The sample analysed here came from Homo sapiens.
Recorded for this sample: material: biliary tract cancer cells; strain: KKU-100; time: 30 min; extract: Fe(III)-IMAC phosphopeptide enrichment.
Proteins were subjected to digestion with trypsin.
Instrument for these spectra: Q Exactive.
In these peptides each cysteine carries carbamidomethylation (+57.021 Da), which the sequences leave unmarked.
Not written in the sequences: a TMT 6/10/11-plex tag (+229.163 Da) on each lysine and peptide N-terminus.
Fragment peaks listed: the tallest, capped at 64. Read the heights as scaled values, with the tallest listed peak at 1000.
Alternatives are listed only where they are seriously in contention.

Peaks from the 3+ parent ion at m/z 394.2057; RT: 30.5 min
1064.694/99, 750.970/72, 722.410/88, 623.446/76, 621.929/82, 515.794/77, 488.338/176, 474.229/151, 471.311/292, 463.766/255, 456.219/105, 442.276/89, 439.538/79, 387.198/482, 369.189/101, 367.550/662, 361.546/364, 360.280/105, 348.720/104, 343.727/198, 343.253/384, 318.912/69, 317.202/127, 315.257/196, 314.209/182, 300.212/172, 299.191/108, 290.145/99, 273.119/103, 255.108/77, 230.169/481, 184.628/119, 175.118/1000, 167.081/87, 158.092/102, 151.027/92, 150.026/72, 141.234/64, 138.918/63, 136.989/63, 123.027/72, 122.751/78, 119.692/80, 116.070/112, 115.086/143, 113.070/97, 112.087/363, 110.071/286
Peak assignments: 175.118 -> y(1), 290.145 -> y(2), 387.198 -> y(3), 343.253 -> b(1), 471.311 -> b(2), 314.209 -> b(3)++, 158.092 -> y(1)-NH3, 273.119 -> y(2)-NH3, 369.189 -> y(3)-H2O, 456.219 -> y(4)-H3PO4, 348.720 -> b(4)-H3PO4++, 315.257 -> a(1), 361.546 -> p-H3PO4+++, 112.087 -> immonium R-NH3, 230.169 -> cleaved tag
Interpretation: LQRS[Phospho]PDR
Match probability: 0.99
Modified residues: phosphorylation on S4; Monoisotopic mass: 1179.5964 Da; Precursor mass error: -1.0 ppm; Matched intensity: 51%; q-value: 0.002; Taxon: Homo sapiens; Precursor neutral mass: 1179.595 Da; Order not fixed by the main ion series: none